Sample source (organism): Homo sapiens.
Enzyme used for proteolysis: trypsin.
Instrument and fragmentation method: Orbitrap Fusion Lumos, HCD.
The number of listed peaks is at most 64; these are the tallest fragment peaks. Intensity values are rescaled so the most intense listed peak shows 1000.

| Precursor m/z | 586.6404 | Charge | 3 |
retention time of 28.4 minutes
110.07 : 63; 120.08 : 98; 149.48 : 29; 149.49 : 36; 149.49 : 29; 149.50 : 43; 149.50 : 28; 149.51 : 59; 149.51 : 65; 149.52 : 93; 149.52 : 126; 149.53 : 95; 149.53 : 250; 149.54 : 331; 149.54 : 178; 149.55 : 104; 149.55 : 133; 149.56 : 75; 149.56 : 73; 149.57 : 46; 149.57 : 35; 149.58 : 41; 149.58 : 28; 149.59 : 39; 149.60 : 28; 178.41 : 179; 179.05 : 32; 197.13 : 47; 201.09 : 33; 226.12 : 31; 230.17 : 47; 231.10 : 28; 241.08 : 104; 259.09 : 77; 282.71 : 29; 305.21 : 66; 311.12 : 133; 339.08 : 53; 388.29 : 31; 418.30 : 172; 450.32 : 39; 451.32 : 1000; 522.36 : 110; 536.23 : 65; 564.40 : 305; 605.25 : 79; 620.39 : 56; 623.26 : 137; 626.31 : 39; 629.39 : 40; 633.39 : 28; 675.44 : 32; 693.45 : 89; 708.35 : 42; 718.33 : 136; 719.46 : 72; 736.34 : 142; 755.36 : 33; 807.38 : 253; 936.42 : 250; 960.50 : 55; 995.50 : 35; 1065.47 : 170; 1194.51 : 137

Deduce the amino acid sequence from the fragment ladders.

The uncharged mass of the precursor at m/z 586.6404 (3+) is 1756.899 Da.

The y series is read from the C-terminus and starts from water plus a proton (19.018):
y1 451.32: +432.30 = K(+304.21)
y2 564.40: +113.08 = L/I
y3 693.45: +129.05 = E
Going from the last y ion to the whole peptide (MH+): 1064.46 = a gap of unknown composition

b fragments, read from the N-terminus, starting with one proton (1.007):
b2 311.12: +310.11 = a gap (could be F + Y, or M(+15.99) + Y, in either order)
b4 536.23: +225.11 = a gap (could be P + Q, in either order)
b5 623.26: +87.03 = S
b6 736.34: +113.08 = L/I
b7 807.38: +71.04 = A
b8 936.42: +129.04 = E
b9 1065.47: +129.05 = E
b10 1194.51: +129.04 = E
From the last b ion to the whole peptide (MH+, less water): 545.39 = a gap (could be K(+304.21) + L/I, in either order)

These singly charged ions give only part of the sequence: [310.11][225.11]SLAEEELK(+304.21). Any L could be I.

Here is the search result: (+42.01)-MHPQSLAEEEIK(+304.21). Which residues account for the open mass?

The gap of 310.11 is (+42.01)-MH, calculated 310.110.
The gap of 225.11 is PQ, calculated 225.111.
The peptide's calculated mass is 1756.899 Da.

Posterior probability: 99%
Explained peaks: 451.32: y_1, 564.40: y_2, 807.38: b_7, 936.42: b_8, 1065.47: b_9, 736.34: b_6, 623.26: b_5, 1194.51: b_10, 718.33: b_6-18, 311.12: b_2, 241.08: int. EE-18, 693.45: y_3, 605.25: b_5-18, 259.09: int. EE, 305.21: cleaved tag, 536.23: b_4, 110.07: immonium H, 708.35: a_6, 626.31: int. PQSLAE, 201.09: int. AE, 675.44: y_3-18, 226.12: int. PQ, 282.71: y_2^2, 231.10: int. EE-28